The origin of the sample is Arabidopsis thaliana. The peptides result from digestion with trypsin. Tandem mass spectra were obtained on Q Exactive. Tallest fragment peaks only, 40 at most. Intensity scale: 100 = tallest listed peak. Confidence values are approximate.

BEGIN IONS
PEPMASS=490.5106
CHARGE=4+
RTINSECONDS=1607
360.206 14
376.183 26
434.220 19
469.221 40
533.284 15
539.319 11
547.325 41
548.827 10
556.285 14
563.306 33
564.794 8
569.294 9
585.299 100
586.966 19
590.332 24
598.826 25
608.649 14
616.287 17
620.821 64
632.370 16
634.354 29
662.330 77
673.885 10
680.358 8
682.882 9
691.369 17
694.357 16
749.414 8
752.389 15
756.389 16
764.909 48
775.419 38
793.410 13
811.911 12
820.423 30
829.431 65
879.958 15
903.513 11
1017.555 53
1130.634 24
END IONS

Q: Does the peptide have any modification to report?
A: Modified: yes (carbamidomethylation on C15).

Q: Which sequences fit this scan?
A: VTTEFNHINKLDLVC[+57.0215]R
Certainty: 99%

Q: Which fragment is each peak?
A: [(434.220, "y3"), (586.966, "y14^3+"), (634.354, "y10^2+"), (662.330, "y5"), (691.369, "y11^2+"), (756.389, "y12-17^2+"), (764.909, "y12^2+"), (775.419, "y6"), (820.423, "y13-18^2+"), (829.431, "y13^2+"), (879.958, "y14^2+"), (903.513, "y7"), (1017.555, "y8"), (1130.634, "y9")]

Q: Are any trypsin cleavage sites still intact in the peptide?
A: Total missed: 1 (after K10).

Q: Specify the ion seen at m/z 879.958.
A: The peak at m/z 879.958 is assigned to y14^2+, which represents the last 14 residues (TEFNHINKLDLVCR), charge 2+.

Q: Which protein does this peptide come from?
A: Phytochrome-associated serine/threonine-protein phosphatase 3 (FYPP3, Q9LHE7), residues 217 to 232; it is shared, with other genes numbering 1.